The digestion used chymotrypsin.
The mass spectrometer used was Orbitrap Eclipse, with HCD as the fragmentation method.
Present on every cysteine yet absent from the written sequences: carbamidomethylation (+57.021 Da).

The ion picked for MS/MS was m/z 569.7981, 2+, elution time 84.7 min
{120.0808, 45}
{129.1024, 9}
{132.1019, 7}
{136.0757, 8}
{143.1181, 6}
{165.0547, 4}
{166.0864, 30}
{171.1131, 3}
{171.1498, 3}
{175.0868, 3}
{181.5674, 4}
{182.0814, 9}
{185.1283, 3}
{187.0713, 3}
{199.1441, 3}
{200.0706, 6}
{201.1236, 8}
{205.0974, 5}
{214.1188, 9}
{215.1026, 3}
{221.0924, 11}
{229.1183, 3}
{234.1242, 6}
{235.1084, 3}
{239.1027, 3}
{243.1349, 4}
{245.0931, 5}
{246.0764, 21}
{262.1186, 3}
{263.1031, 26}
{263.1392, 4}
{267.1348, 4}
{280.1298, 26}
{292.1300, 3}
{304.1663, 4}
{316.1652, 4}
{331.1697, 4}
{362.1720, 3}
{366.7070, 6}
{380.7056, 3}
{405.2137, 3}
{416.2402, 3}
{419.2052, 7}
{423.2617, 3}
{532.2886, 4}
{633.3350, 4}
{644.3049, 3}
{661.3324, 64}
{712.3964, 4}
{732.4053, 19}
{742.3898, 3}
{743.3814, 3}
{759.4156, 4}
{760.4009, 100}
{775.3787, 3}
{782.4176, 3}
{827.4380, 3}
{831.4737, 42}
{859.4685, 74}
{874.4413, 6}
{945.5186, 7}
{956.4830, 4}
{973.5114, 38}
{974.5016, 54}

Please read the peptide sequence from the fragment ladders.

With a charge of 2+, the precursor at m/z 569.7981 amounts to 1137.582 Da as a neutral molecule.

The b-ion series, read from the N-terminus, with a start of 1.007 (one proton):
b2 263.1031: +262.0958 = a gap that fits D + F, or M + M (order open)
b3 419.2052: +156.1021 = R
b4 532.2886: +113.0834 = L/I
b5 661.3324: +129.0438 = E
b6 760.4009: +99.0685 = V
b7 859.4685: +99.0676 = V
b8 973.5114: +114.0429 = N
Subtracting water and the last b ion from MH+: 147.07 = F

Combined: <gap 262.0958>RLEVVNF. These steps give only the mass of each gap. L stands for leucine or isoleucine, which have the same mass.

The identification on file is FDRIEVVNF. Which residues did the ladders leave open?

262.0958 = FD (calculated 262.095)
Its calculated mass is 1137.582 Da, and the precursor gives 1137.582.

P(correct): 99%
Peak assignments:
b6	760.4009
b7	859.4685
b5	661.3324
y8-NH3	974.5016
F immonium	120.0808
a7	831.4737
b8	973.5114
y1	166.0864
y2	280.1298
b2	263.1031
a6	732.4053
int(VN)	214.1188
int(EV-CO)	201.1236
b3	419.2052
a8	945.5186
b2-H2O	245.0931
a5	633.3350
b5 2+	331.1697
b8-NH3	956.4830
int(IE)	243.1349
b4	532.2886
b6 2+	380.7056
y2-H2O	262.1186
int(VV-CO)	171.1498
y3-NH3	362.1720
a2	235.1084
b6-H2O	742.3898
int(VV)	199.1441
b5-NH3	644.3049
int(EV)	229.1183